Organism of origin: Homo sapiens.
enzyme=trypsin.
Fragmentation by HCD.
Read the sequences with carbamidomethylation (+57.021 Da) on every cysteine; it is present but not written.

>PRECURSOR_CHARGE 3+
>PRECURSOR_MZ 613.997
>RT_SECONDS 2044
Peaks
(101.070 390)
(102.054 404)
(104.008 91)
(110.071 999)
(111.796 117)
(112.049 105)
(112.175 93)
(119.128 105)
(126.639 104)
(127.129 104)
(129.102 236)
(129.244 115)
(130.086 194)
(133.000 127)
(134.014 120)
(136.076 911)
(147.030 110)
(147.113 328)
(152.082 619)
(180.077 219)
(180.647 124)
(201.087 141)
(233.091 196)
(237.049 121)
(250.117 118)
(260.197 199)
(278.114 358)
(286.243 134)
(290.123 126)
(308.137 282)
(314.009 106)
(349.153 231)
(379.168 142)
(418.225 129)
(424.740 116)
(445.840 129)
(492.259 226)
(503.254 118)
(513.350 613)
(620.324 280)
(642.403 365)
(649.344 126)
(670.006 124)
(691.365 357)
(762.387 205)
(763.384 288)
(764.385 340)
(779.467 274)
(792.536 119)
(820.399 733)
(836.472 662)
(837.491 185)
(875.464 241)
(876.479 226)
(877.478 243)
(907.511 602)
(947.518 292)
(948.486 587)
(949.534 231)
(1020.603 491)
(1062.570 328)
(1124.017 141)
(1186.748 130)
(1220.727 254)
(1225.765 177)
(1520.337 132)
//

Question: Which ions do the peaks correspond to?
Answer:
* 147.113 = y1 +K
* 260.197 = y2 +I
* 513.350 = y4 +PR
* 642.403 = y5 +E
* 779.467 = y6 +H
* 836.472 = y7 +G
* 907.511 = y8 +A
* 1020.603 = y9 +I
* 180.077 = b1 +[Acetyl]-H
* 308.137 = b2 +Q
* 379.168 = b3 +A
* 492.259 = b4 +L
* 620.324 = b5 +Q
* 691.365 = b6 +A
* 820.399 = b7 +E
* 129.102 = y1-H2O
* 130.086 = y1-NH3
* 290.123 = b2-H2O
* 152.082 = a1
* 201.087 = internal AE
* 101.070 = imm. Q
* 102.054 = imm. E
* 110.071 = imm. H

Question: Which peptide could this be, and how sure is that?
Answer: [Acetyl]-HQALQAEIAGHEPRIK
Confidence in the match: 99%

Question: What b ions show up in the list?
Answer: b1, b2, b3, b4, b5, b6 and b7.

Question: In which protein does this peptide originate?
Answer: Spectrin alpha chain, non-erythrocytic 1 (SPTAN1, Q13813), residues 826 to 841.